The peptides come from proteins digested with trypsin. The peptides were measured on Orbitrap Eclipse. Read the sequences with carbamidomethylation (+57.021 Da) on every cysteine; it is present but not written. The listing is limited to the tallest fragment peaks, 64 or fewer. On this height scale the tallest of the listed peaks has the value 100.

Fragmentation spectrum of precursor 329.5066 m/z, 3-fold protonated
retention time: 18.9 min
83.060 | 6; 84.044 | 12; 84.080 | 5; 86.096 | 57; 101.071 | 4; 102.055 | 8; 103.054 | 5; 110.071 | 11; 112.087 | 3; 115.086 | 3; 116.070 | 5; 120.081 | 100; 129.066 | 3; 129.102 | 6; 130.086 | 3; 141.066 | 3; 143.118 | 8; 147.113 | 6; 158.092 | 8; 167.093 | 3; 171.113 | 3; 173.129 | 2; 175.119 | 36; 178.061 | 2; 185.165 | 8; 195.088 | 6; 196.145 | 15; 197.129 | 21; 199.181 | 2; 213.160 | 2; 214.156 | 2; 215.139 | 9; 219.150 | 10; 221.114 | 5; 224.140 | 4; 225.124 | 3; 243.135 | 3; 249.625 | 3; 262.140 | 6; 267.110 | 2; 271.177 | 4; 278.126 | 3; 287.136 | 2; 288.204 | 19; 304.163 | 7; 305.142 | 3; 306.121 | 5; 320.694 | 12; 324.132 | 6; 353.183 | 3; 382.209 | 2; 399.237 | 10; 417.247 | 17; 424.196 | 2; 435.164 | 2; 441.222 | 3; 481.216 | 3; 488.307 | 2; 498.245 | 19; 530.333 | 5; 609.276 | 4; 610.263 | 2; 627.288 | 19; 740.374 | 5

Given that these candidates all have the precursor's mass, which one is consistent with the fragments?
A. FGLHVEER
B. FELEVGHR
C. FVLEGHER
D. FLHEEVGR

FVLEGHER, candidate C.

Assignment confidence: very high
Fragment matches: {"175.119": "y1+", "304.163": "y2+", "441.222": "y3+", "221.114": "y3++", "498.245": "y4+", "249.625": "y4++", "627.288": "y5+", "740.374": "y6+", "158.092": "y1-NH3+", "287.136": "y2-NH3+", "424.196": "y3-NH3+", "481.216": "y4-NH3+", "609.276": "y5-H2O+", "610.263": "y5-NH3+", "305.142": "y5-H2O++", "219.150": "a2+", "167.093": "int GH-CO", "185.165": "int VL-CO", "195.088": "int GH", "213.160": "int VL", "215.139": "int LE-CO", "225.124": "int LE-H2O", "243.135": "int LE", "267.110": "int HE", "306.121": "int EGH-H2O", "324.132": "int EGH", "84.044": "imm E-H2O", "86.096": "imm L/I", "102.055": "imm E", "110.071": "imm H", "112.087": "imm R-NH3", "120.081": "imm F"}